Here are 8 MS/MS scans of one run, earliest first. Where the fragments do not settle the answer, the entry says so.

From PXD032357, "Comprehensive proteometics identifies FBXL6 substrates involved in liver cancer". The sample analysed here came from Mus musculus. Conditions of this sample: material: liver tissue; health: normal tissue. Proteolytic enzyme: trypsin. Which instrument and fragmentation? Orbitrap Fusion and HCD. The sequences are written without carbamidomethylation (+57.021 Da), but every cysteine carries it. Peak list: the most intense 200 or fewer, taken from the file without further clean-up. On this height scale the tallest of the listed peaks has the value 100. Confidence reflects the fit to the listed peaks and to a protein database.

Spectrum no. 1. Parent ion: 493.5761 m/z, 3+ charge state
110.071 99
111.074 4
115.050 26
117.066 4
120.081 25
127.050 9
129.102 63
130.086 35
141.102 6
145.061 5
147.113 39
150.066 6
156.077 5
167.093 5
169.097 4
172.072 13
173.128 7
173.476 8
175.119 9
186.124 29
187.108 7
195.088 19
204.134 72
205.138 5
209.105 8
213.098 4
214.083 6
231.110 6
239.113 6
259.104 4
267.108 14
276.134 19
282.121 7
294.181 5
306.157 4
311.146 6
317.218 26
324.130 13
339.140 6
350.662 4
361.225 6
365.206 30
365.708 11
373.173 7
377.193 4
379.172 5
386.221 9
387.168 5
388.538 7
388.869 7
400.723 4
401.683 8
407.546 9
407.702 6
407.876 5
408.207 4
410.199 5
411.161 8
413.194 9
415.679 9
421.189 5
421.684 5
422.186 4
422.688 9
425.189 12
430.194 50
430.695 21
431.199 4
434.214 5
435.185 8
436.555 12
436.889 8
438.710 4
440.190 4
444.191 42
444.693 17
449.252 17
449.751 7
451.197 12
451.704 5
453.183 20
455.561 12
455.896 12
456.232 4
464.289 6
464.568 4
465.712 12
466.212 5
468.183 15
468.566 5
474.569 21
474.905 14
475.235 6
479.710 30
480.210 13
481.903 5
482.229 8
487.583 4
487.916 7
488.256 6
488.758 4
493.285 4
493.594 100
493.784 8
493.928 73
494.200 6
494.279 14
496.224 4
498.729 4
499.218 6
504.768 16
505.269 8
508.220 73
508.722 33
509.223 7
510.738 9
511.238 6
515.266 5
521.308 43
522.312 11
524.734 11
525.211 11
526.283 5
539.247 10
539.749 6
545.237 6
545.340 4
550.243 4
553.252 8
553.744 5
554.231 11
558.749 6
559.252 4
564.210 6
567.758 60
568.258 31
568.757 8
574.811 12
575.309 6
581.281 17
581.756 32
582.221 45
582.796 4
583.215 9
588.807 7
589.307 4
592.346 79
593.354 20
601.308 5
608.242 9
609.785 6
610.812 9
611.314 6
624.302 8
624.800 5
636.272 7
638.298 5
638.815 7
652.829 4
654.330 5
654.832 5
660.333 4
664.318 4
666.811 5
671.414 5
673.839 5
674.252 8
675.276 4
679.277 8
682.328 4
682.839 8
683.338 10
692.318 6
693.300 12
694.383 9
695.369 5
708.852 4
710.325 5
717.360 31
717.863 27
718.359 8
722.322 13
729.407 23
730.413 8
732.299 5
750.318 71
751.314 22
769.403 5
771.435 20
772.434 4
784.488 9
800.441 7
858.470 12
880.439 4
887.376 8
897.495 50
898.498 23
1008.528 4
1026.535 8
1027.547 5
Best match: GGGSGHEPAHAGFIGK
Estimated confidence: 0.99
Other possibilities: none
Monoisotopic mass: 1477.7062 Da; Explained intensity: 60%; Cleavages seen: 14 of 15; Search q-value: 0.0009; Neutral mass: 1477.706 Da
Peak labels:
110.071,imm(H)
592.346,y6
508.220,b12++
204.134,y2
750.318,b9
129.102,y1-H2O
897.495,y9
582.221,b7
521.308,y5
444.191,b10++
147.113,y1
130.086,y1-NH3
508.722,b12++ iso1
581.756,b13++
365.206,y7++
479.710,b11++
186.124,y2-H2O
115.050,b2
317.218,y3
120.081,imm(F)
729.407,y7
898.498,y9 iso1
474.569,y15+++
453.183,b6
593.354,y6 iso1
195.088,int GH
276.134,int AGF
444.693,b10++ iso1
581.281,int PAHAGF
449.252,y9++
504.768,y10-H2O++
267.108,int HE
474.905,y15+++ iso1
324.130,int GHE
172.072,b3
480.210,b11++ iso1
722.322,a9
455.561,y14+++
436.555,y13+++
455.896,y14+++ iso1
425.189,a6
365.708,y7++ iso1
554.231,a7
522.312,y5 iso1
683.338,y14++ iso1
413.194,int HAGF
127.050,int GS-H2O
610.812,y12++
411.161,int SGHE
1026.535,y10
682.839,y14++
435.185,b10-H2O++
679.277,b8
436.889,y13+++ iso1
505.269,y10-H2O++ iso1
887.376,b10
209.105,int AH
730.413,y7 iso1
800.441,y8
449.751,y9++ iso1
509.223,b12++ iso2
187.108,y2-NH3
282.121,int SGH
464.289,y4
239.113,int HE-CO
611.314,y12++ iso1
499.218,b12-H2O++
231.110,a4
141.102,int PA-CO
339.140,int GSGH
654.330,y13++
145.061,int GS
638.298,b14++
673.839,y14-H2O++
434.214,int PAHAG
654.832,y13++ iso1
1027.547,y10 iso1
205.138,y2 iso1
167.093,int GH-CO
666.811,b15++
306.157,int PAH
456.232,y14+++ iso2
169.097,int PA
111.074,imm(H) iso1
377.193,int PAHA
400.723,y8++
259.104,b4
117.066,int GS-CO
1008.528,y10-H2O

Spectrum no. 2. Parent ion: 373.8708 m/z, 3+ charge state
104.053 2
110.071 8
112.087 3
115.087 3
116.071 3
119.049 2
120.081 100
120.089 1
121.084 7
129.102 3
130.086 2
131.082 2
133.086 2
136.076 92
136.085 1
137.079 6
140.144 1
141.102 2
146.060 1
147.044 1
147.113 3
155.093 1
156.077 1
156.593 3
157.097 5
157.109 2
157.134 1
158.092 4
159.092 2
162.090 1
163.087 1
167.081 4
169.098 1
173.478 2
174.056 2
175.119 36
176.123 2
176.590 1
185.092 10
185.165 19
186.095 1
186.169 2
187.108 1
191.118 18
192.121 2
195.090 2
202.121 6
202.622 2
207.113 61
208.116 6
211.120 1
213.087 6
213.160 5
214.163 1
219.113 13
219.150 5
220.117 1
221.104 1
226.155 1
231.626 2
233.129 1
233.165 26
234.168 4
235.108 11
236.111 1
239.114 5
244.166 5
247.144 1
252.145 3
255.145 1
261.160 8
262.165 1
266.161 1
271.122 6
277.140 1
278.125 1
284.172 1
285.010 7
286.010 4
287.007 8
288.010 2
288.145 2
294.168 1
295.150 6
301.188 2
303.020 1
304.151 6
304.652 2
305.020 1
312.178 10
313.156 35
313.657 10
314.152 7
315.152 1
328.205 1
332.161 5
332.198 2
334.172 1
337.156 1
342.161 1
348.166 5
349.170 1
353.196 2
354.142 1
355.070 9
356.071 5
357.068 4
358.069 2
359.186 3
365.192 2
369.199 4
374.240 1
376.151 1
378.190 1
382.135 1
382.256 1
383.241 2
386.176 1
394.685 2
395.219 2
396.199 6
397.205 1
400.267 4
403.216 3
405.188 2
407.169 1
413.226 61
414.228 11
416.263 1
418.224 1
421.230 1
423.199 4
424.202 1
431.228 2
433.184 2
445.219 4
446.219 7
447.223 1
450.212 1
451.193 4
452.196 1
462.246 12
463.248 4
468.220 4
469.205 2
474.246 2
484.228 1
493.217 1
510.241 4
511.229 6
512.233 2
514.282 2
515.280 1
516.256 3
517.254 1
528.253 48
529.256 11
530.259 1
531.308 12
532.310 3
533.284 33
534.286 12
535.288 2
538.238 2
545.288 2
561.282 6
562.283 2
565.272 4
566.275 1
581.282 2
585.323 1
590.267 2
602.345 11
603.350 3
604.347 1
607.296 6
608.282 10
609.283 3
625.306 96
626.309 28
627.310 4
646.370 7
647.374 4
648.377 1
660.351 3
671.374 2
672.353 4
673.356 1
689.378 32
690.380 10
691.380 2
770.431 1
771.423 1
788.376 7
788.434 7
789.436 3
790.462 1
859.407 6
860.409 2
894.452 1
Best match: PSFVSAMRPK
Estimated confidence: 0.99
Other possibilities: none
Monoisotopic mass: 1118.5906 Da; Explained intensity: 21%; Cleavages seen: 8 of 9; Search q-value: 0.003; Neutral mass: 1118.591 Da
Peak labels:
120.081,imm(F)
689.378,y6
531.308,y4
602.345,y5
185.092,b2
690.380,y6 iso1
446.219,int SAMR
121.084,imm(F) iso1
314.152,b3-H2O
859.407,b8-NH3
157.097,a2
332.161,b3
244.166,y2
167.081,b2-H2O
672.353,y6-NH3
400.267,y3
603.350,y5 iso1
129.102,y1-H2O
112.087,imm(R-NH3)
532.310,y4 iso1
359.186,int AMR
147.113,y1
860.409,b8-NH3 iso1
514.282,y4-NH3
691.380,y6 iso2
383.241,y3-NH3
130.086,y1-NH3
431.228,b4
104.053,imm(M)
226.155,y2-H2O
585.323,y5-NH3
673.356,y6-NH3 iso1
447.223,int SAMR iso1
771.423,y7-NH3
770.431,y7-H2O
266.161,y4++
382.256,y3-H2O
315.152,b3-H2O iso1
186.095,b2 iso1

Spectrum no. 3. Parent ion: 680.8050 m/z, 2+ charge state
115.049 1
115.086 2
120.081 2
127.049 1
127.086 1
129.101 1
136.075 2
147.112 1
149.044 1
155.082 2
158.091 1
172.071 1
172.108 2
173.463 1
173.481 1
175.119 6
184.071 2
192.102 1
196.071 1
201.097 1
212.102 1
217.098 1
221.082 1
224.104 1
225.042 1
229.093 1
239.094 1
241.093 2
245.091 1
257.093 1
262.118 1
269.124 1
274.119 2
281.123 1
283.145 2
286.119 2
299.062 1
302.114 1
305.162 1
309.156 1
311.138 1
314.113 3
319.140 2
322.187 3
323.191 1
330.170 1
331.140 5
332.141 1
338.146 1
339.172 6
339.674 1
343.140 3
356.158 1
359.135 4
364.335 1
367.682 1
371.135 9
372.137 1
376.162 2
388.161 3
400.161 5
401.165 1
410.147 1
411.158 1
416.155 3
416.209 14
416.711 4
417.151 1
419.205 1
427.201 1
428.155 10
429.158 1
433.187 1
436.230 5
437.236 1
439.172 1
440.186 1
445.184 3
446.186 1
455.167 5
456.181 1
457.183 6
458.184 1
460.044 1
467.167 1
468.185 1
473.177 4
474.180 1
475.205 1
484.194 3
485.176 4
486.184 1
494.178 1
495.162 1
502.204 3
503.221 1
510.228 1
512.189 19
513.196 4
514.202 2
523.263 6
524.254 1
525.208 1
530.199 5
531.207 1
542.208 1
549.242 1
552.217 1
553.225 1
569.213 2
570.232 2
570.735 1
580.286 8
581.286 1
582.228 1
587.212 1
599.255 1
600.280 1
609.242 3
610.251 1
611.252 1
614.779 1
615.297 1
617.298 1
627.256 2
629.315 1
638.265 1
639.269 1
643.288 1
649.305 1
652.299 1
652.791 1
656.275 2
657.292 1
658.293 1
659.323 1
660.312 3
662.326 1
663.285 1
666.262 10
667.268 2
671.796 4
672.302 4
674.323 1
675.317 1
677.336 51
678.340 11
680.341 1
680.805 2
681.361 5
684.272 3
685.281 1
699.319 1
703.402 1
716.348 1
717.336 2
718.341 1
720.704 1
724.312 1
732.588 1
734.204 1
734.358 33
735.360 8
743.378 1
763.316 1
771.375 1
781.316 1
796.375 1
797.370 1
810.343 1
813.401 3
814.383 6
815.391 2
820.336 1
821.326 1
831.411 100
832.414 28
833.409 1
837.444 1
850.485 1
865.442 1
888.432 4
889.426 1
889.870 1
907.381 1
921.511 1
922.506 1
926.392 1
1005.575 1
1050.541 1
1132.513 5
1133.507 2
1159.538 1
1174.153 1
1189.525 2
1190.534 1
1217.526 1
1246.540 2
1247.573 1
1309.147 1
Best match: GGGGN(-nh3)FGPGPGSNFR
Estimated confidence: 0.65
Other possibilities: none
Neutral mass: 1359.595 Da
Peak labels:
831.411,y8
677.336,y6
734.358,y7
832.414,y8 iso1
512.189,b7-H2O
416.209,y8++
678.340,y6 iso1
666.262,b9-H2O
580.286,y5
735.360,y7 iso1
814.383,y8-NH3
523.263,y4
175.119,y1
436.230,y3
1132.513,y11
530.199,b7
455.167,b6-H2O
473.177,b6
416.711,y8++ iso1
888.432,y9
671.796,p-H2O++
513.196,b7-H2O iso1
672.302,p-H2O++ iso1
359.135,int GGN(-nh3)F
322.187,y2
609.242,b8-H2O
502.204,a7
660.312,y6-NH3
813.401,y8-H2O
445.184,a6
684.272,b9
514.202,b7-H2O iso2
627.256,b8
155.082,int GP
680.805,p++
717.336,y7-NH3
1133.507,y11 iso1
667.268,b9-H2O iso1
120.081,imm(F)
656.275,a9
815.391,y8-NH3 iso1
115.049,b2
172.071,b3
581.286,y5 iso1
820.336,b11-H2O
262.118,int NF
302.114,int GN(-nh3)F
201.097,a4
503.221,int PGSNF
229.093,b4
419.205,y3-NH3
659.323,y6-H2O
367.682,y7++
763.316,b10-H2O
212.102,int GPG
614.779,y13-H2O++
716.348,y7-H2O
245.091,int N(-nh3)F
127.086,int GP-CO
643.288,y14-H2O++
599.255,a8
158.091,y1-NH3
531.207,b7 iso1
356.158,int PGSN
309.156,int GPGP
510.228,int PGPGSN
685.281,b9 iso1
305.162,y2-NH3
718.341,y7-NH3 iso1
610.251,b8-H2O iso1
323.191,y2 iso1
217.098,int N(-nh3)F-CO
446.186,a6 iso1
474.180,b6 iso1
652.299,y14++
821.326,b11-NH3
437.236,y3 iso1

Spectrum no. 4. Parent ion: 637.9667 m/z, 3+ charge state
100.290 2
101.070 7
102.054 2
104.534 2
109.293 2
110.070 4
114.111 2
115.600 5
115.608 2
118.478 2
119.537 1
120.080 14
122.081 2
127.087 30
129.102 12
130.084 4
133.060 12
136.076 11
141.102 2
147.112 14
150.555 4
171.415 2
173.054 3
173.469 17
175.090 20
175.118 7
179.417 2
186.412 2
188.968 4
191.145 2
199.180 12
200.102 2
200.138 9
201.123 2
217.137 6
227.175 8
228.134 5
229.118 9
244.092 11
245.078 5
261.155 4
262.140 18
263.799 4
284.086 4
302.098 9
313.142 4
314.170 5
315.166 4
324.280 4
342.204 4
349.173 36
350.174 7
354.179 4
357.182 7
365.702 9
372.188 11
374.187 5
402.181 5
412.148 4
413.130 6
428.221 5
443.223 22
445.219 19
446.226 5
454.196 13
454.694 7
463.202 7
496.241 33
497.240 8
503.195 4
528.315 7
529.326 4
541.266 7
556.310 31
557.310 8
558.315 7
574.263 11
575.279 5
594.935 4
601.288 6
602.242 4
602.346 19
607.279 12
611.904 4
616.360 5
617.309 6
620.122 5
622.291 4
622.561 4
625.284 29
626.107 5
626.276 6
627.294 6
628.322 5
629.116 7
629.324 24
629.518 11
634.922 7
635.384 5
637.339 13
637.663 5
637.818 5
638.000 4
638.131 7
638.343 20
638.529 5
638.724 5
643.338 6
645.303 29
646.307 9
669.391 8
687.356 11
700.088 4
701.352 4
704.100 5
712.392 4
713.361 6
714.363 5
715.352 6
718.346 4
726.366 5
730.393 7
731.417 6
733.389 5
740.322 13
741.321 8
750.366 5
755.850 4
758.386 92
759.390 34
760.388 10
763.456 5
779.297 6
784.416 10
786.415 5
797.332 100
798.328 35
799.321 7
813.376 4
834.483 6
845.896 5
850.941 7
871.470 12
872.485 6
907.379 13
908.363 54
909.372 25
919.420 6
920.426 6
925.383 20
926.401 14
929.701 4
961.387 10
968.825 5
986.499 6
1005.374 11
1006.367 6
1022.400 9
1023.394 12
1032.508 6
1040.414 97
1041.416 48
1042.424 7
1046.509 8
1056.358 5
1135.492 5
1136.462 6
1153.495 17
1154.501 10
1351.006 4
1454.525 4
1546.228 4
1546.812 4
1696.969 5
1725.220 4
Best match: AMK(gg)EALIDQGDEFSDK as its M+1 isotope
Estimated confidence: 0.99
Other possibilities: none
Monoisotopic mass: 1909.8728 Da; Explained intensity: 63%; Cleavages seen: 13 of 15; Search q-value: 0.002; Neutral mass: 1910.878 Da (M+1 peak)
Peak labels:
797.332,y7
1040.414,y9
758.386,b6
908.363,y8-NH3
1041.416,y9 iso1
349.173,y3
798.328,y7 iso1
759.390,b6 iso1
496.241,y4
556.310,int K(gg)EAL
625.284,y5
645.303,b5
909.372,y8-NH3 iso1
443.223,int K(gg)EA
925.383,y8
175.090,y3++
445.219,b3
262.140,y2
1153.495,y10
147.112,y1
120.080,imm(F)
454.196,y8-H2O++
907.379,y8-H2O
740.322,y6
1023.394,y9-NH3
129.102,y1-H2O
607.279,y5-H2O
871.470,b7
199.180,int LI-CO
372.188,int K(gg)E
244.092,int DQ
574.263,b4
760.388,b6 iso2
1154.501,y10 iso1
646.307,b5 iso1
229.118,int ID
1022.400,y9-H2O
302.098,int GDE
557.310,int K(gg)EAL iso1
741.321,y6 iso1
227.175,int LI
497.240,y4 iso1
454.694,y8-H2O++ iso1
350.174,y3 iso1
730.393,a6
1042.424,y9 iso2
463.202,y8++
101.070,imm(Q)
627.294,b5-H2O
1136.462,y10-NH3
617.309,a5
986.499,b8
314.170,int EAL
1135.492,y10-H2O
374.187,int MK(gg)
245.078,int DE
446.226,b3 iso1
845.896,y14-H2O++
342.204,int LID
284.086,int GDE-H2O
354.179,int K(gg)E-H2O
313.142,y5++
130.084,y1-NH3
173.054,int GD
102.054,imm(E)
201.123,int ID-CO

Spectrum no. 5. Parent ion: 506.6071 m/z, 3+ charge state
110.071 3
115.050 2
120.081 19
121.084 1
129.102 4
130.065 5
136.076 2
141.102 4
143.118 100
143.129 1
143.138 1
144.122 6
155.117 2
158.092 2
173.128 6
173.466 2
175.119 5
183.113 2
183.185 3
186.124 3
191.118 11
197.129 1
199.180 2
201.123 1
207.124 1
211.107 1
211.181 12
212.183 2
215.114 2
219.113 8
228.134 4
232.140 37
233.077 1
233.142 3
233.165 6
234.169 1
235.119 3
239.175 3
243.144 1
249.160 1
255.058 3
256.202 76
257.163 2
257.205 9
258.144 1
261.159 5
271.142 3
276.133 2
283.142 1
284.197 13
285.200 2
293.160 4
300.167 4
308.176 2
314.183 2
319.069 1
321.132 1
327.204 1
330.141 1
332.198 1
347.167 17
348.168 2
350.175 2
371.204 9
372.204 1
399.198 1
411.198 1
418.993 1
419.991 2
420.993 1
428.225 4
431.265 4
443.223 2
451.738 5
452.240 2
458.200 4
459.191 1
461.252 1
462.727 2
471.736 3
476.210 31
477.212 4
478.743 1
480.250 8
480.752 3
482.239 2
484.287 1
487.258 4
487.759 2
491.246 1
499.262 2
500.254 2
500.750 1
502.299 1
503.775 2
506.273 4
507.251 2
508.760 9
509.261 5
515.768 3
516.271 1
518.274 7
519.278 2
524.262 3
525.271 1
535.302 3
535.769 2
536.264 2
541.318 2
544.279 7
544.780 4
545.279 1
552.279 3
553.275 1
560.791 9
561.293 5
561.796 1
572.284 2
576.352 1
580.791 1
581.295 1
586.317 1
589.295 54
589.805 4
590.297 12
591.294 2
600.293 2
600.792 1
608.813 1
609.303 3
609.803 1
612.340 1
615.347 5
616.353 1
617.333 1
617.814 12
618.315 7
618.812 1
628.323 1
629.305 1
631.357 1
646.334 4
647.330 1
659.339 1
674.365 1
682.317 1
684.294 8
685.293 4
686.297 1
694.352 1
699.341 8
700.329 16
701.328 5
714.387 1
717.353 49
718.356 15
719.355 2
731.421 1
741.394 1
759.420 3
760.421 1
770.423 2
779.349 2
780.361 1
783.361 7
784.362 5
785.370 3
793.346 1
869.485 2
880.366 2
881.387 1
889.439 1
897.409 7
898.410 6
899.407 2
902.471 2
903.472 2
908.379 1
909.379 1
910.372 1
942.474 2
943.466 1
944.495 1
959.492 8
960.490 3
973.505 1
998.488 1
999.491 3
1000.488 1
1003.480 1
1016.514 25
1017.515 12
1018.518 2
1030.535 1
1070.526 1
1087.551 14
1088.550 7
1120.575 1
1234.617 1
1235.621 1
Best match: unidentified
Neutral mass: 1516.799 Da

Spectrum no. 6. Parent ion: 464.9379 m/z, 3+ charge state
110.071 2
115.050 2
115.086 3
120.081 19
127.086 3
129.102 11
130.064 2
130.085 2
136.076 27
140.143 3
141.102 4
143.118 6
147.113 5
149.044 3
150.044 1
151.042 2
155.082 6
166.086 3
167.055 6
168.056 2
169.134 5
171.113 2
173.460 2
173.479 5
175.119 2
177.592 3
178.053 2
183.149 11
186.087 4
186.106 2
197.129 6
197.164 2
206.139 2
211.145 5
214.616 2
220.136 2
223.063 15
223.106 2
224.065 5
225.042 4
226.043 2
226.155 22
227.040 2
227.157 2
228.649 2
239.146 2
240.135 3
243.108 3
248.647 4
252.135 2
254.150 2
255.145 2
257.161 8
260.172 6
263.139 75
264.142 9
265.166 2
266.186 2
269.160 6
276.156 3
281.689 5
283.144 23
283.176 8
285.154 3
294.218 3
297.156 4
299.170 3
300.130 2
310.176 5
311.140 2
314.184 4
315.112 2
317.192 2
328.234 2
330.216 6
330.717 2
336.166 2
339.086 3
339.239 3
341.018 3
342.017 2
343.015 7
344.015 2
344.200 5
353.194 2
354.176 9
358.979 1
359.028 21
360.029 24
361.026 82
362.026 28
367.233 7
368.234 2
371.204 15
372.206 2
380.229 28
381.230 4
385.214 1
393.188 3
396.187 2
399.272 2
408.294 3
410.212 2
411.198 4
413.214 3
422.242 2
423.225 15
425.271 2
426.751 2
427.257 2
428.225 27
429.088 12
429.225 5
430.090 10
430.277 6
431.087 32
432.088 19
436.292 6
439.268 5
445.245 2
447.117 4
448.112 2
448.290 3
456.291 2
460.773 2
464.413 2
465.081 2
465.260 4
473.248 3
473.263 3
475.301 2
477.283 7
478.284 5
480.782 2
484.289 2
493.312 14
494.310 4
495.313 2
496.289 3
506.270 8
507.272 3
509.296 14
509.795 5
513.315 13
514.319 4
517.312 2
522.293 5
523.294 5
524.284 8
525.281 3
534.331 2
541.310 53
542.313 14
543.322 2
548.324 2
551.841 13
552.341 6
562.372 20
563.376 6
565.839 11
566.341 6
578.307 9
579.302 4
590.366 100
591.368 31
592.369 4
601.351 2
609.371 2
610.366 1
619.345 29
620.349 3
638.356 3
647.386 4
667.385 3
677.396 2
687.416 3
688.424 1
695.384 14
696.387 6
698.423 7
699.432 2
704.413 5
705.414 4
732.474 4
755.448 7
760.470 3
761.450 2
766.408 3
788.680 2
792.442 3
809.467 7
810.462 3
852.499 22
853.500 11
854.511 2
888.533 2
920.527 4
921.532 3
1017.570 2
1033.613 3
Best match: K(gg)QGIPGPKPLPF
Estimated confidence: 0.99
Other possibilities: none
Monoisotopic mass: 1391.7925 Da; Explained intensity: 42%; Cleavages seen: 10 of 11; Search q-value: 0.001; Neutral mass: 1391.792 Da
Peak labels:
590.366,int PGPKPL
263.139,y2
541.310,b4
591.368,int PGPKPL iso1
380.229,int PGPK
428.225,b3
852.499,y8
120.081,imm(F)
371.204,b2
542.313,b4 iso1
509.296,b9++
695.384,b6
513.315,a4
853.500,y8 iso1
565.839,b10++
354.176,b2-NH3
264.142,y2 iso1
283.176,int GPK
524.284,b4-NH3
755.448,y7
477.283,int PGPKP
698.423,y6
696.387,b6 iso1
566.341,b10++ iso1
436.292,int PKPL
523.294,b4-H2O
509.795,b9++ iso1
429.225,b3 iso1
381.230,int PGPK iso1
920.527,b8
514.319,a4 iso1
592.369,int PGPKPL iso2
411.198,b3-NH3
166.086,y1
339.239,int KPL
921.532,b8 iso1
177.592,b2-NH3++
792.442,b7
638.356,b5
299.170,int QGI
667.385,a6
410.212,b3-H2O
252.135,int PGP
426.751,y8++
460.773,b8++
353.194,b2-H2O
699.432,y6 iso1
372.206,b2 iso1
186.106,b2++
854.511,y8 iso2
214.616,b3++
610.366,a5

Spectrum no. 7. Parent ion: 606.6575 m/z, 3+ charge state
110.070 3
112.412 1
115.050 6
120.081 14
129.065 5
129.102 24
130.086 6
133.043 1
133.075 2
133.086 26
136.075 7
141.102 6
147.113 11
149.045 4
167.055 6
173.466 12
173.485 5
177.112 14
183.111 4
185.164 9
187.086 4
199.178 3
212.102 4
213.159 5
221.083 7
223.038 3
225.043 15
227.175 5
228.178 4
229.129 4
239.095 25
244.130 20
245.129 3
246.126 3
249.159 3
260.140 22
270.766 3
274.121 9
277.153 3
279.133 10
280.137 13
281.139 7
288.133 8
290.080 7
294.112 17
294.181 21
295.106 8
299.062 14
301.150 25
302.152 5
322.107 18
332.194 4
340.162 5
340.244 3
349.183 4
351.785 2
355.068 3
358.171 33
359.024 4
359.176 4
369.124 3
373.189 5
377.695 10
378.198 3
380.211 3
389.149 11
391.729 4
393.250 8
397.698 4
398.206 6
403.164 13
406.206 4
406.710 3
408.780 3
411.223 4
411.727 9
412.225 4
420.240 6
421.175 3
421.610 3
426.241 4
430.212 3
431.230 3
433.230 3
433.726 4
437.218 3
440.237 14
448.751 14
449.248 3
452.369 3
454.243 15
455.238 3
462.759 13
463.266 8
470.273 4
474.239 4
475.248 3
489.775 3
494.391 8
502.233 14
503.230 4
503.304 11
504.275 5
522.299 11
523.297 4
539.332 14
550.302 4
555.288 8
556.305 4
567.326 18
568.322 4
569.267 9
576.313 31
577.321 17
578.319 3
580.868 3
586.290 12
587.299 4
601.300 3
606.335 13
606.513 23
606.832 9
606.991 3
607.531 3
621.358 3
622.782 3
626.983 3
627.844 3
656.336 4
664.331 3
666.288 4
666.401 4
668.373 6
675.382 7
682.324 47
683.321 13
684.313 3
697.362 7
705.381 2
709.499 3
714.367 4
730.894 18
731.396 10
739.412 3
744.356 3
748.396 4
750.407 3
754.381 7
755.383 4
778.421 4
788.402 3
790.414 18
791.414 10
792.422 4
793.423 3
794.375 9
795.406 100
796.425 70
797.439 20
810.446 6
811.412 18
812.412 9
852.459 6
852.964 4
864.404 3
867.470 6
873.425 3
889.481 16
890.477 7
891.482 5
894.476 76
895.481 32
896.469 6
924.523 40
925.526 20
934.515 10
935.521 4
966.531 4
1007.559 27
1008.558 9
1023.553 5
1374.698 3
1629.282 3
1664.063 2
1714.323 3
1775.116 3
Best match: K(gg)DPNK(gg)LVLCEVFK
Estimated confidence: 0.90
Other possibilities: none
Monoisotopic mass: 1816.9506 Da; Explained intensity: 35%; Cleavages seen: 9 of 12; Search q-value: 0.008; Neutral mass: 1816.951 Da
Peak labels:
795.406,y6
894.476,y7
682.324,y5
358.171,b2
895.481,y7 iso1
1007.559,y8
129.102,y1-H2O
294.181,y2
567.326,int PNK(gg)L
730.894,y11++
811.412,b5
454.243,int PNK(gg)
502.233,int VLCE
120.081,imm(F)
403.164,int LCE
389.149,int CEV
147.113,y1
731.396,y11++ iso1
1008.558,y8 iso1
794.375,b5-NH3
812.412,b5 iso1
569.267,b4
393.250,y3
754.381,b11-NH3++
398.206,y6++
130.086,y1-NH3
340.162,b2-H2O
1023.553,b7
373.189,int VLC
470.273,int NK(gg)L
406.206,b5++
359.176,b2 iso1
277.153,y2-NH3
406.710,b5++ iso1
437.218,b3-H2O
133.043,imm(C(cam))

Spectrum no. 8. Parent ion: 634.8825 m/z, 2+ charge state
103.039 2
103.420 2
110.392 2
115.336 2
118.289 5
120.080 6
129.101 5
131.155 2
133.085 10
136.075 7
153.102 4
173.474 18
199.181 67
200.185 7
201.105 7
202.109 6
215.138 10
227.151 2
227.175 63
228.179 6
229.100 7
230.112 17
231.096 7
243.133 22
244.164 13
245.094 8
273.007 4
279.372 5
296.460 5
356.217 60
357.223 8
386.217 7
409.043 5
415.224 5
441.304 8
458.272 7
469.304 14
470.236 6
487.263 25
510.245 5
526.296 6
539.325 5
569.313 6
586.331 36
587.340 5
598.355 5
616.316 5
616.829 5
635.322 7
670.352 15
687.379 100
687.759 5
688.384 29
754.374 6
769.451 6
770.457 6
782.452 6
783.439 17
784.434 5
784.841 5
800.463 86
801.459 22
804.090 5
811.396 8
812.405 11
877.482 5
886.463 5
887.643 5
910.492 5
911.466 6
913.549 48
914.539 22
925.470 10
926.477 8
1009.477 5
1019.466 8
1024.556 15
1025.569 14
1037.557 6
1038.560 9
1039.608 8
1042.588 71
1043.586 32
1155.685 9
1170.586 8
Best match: ILELLTVTRPN
Estimated confidence: 0.99
Other possibilities: none
Monoisotopic mass: 1267.7500 Da; Explained intensity: 68%; Cleavages seen: 9 of 10; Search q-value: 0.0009; Neutral mass: 1267.750 Da
Peak labels:
687.379,y6
800.463,y7
1042.588,y9
199.181,a2
227.175,b2
356.217,b3
913.549,y8
586.331,y5
1043.586,y9 iso1
688.384,y6 iso1
487.263,y4
243.133,int LE
801.459,y7 iso1
783.439,y7-NH3
230.112,y2
670.352,y6-NH3
469.304,b4
215.138,int LT
1155.685,y10
357.223,int VTR
441.304,a4
386.217,y3
458.272,int TVTR
200.185,a2 iso1
470.236,y4-NH3
569.313,y5-NH3
228.179,b2 iso1
782.452,y7-H2O